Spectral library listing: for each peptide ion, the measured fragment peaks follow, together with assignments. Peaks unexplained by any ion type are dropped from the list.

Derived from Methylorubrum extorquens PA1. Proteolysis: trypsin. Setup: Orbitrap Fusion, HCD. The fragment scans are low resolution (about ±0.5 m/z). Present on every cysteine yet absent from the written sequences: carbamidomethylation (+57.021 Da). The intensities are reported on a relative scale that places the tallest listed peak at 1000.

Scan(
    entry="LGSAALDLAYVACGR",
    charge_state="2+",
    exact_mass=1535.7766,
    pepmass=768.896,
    peakList=[(171.13,138,"b2"),(230.11,51,"a3"),(232.16,58,"y2"),(240.11,88,"b3-H2O"),(257.97,175,"b3"),(301.25,174,"a4"),(311.05,204,"b4-H2O"),(329.24,134,"b4"),(372.15,215,"a5"),(382.14,270,"b5-H2O"),(392.25,350,"y3"),(400.13,229,"b5"),(401.12,69,"b5 M+1"),(463.23,495,"y4"),(464.28,55,"y4 M+1"),(485.46,59,"a6"),(495.40,240,"b6-H2O"),(496.20,51,"b6-H2O M+1"),(513.47,47,"b6"),(562.32,308,"y5"),(563.22,98,"y5 M+1"),(600.40,50,"a7"),(610.36,70,"b7-H2O"),(628.33,213,"b7"),(713.42,93,"a8"),(723.36,54,"b8-H2O"),(725.46,550,"y6"),(726.46,124,"y6 M+1"),(794.52,76,"b9-H2O"),(796.50,1000,"y7"),(797.54,118,"y7 M+1"),(909.62,521,"y8"),(910.61,112,"y8 M+1"),(1024.49,798,"y9"),(1025.67,109,"y9 M+1"),(1137.52,428,"y10"),(1138.61,239,"y10 M+1"),(1208.72,291,"y11"),(1209.73,75,"y11 M+1"),(1366.83,52,"y13")]
)
Reliability: firm, 99%

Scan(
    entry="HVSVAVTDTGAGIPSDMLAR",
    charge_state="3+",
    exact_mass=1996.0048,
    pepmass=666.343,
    peakList=[(175.14,53,"y1"),(475.41,362,"b10-H2O++"),(490.48,113,"y4"),(494.38,154,"b5"),(692.49,124,"y6"),(752.45,67,"y15++"),(789.46,1000,"y7"),(790.54,275,"y7 M+1"),(902.55,100,"y8"),(959.62,123,"y9"),(960.76,88,"y9 M+1"),(967.63,71,"b10"),(1095.59,134,"b12")]
)
Reliability: firm, 99%

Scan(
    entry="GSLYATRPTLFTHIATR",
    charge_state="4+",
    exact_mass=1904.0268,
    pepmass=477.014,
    peakList=[(110.19,164,"imm H"),(117.14,47,"a2"),(120.12,149,"imm F"),(136.20,229,"imm Y"),(145.12,38,"b2"),(175.13,58,"y1"),(240.07,150,"b3-H2O"),(299.26,289,"y5++"),(347.11,302,"y3"),(349.83,91,"y6++"),(460.26,393,"y4"),(461.26,122,"y4 M+1"),(495.92,436,"y13+++"),(544.26,173,"b15+++ or y14-H2O+++"),(550.28,1000,"y14+++"),(597.48,189,"y5"),(698.46,117,"y6"),(699.39,56,"y6 M+1"),(707.61,116,"y12++"),(743.15,216,"y13++"),(824.80,109,"y14++"),(845.57,32,"y7"),(846.38,52,"b8")]
)
Reliability: firm, 99%